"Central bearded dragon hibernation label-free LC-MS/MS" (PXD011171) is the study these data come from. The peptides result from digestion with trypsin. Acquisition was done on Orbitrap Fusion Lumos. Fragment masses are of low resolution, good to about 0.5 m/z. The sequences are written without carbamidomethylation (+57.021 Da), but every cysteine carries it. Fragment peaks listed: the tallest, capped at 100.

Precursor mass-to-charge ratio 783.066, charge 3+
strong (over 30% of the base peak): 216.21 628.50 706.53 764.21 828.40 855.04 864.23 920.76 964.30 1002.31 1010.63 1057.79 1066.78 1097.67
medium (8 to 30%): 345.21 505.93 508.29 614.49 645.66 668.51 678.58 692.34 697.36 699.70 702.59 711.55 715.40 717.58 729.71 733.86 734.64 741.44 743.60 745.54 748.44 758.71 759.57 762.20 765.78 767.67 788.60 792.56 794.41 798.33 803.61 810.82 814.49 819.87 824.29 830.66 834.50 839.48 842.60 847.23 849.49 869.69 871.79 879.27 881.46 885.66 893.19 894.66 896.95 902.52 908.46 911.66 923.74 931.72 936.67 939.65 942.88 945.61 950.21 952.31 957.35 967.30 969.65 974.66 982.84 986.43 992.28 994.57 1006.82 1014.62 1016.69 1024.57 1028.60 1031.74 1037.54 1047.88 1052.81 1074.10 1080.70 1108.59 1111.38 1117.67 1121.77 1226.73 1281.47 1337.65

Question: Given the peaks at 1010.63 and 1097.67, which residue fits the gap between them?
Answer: A difference of 87.04 is observed; it matches serine (S), residue mass 87.03.

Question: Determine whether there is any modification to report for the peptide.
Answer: Nope.

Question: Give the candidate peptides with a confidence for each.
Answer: SQEYLAEDGKESPATLPKEVR
Confidence: very strong

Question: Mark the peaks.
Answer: 216.21 b2; 345.21 b3; 508.29 b4; 628.50 y5; 692.34 b6; 706.53 y13++; 741.44 y6; 764.21 y14++; 828.40 y15++; 842.60 y7; 855.04 y16-H2O++; 864.23 y16++; 920.76 y17++; 1002.31 y18++; 1010.63 y9; 1037.54 b19++; 1057.79 y19-H2O++; 1066.78 y19++; 1097.67 y10; 1226.73 y11; 1337.65 b12

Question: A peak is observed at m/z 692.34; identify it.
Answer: m/z 692.34 represents b6, namely the first 6 residues (SQEYLA), charge 1+.

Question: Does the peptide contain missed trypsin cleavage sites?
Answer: Number missed: 2, directly after K10 and K18.